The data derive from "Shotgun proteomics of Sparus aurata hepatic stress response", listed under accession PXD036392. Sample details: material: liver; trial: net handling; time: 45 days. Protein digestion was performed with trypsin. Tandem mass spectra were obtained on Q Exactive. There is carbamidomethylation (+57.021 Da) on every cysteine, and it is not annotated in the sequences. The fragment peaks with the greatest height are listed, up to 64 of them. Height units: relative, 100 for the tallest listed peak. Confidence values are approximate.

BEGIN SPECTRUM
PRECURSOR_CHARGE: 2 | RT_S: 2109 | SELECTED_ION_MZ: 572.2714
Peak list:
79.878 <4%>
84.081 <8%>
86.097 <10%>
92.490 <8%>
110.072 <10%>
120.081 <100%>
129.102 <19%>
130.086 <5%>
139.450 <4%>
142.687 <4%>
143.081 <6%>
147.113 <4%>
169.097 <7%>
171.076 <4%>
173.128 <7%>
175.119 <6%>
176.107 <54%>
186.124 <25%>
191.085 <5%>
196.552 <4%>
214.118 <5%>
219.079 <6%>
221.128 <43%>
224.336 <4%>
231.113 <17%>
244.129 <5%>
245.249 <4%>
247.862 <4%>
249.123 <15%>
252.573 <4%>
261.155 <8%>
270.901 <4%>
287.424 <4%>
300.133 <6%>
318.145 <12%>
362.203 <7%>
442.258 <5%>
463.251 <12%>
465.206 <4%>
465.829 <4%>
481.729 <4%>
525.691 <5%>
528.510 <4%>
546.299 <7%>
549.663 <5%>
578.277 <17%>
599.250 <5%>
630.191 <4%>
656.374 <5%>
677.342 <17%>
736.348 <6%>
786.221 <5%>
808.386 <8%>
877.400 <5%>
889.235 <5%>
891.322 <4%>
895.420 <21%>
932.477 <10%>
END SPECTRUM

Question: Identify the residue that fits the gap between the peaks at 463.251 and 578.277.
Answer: The difference is 115.026, which corresponds to aspartate (D), residue mass 115.027.

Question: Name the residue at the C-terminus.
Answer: Lysine, i.e. K.

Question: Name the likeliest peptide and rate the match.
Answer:
1) FTSMVDTTNK (confidence 0.99)

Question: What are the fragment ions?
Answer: [(147.113, "y1"), (261.155, "y2"), (362.203, "y3"), (463.251, "y4"), (578.277, "y5"), (677.342, "y6"), (808.386, "y7"), (895.420, "y8"), (249.123, "b2"), (129.102, "y1-H2O"), (130.086, "y1-NH3"), (244.129, "y2-NH3"), (877.400, "y8-H2O"), (231.113, "b2-H2O"), (318.145, "b3-H2O"), (221.128, "a2"), (191.085, "SM-CO internal"), (219.079, "SM internal"), (84.081, "immonium K-NH3"), (120.081, "immonium F")]

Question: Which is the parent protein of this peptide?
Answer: Uncharacterized protein (LOC115574502, A0A671X476), residues 210 to 219; the same sequence is also encoded elsewhere (other genes: 1).